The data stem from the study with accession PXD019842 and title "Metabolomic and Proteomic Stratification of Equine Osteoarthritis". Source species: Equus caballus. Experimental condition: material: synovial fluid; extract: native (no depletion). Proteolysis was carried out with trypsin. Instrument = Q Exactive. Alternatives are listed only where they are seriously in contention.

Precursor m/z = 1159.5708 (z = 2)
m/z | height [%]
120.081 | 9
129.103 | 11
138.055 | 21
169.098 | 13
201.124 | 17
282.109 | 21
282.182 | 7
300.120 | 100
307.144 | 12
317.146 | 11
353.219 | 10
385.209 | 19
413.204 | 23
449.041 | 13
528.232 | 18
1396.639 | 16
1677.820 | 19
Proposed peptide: DLPSDLPALAADFAEDKEIC(cam)K
Posterior probability: 90%
Calculated mass: 2317.1148 Da
Cleavages seen: 5 of 20
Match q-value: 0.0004
Organism: Equus caballus
Cleavage: one end was not made by the enzyme
Residues whose order the peaks leave open: D1-S4, P7-L9, A10-I19, C20-K21
Ions assigned:
307.14 y2
1396.64 y12
1677.82 y15
413.20 b4
528.23 b5
129.10 y1-H2O
201.12 a2
385.21 a4
282.11 internal PSD-H2O
282.18 internal LPA
300.12 internal PSD
353.22 internal PALA
120.08 F immonium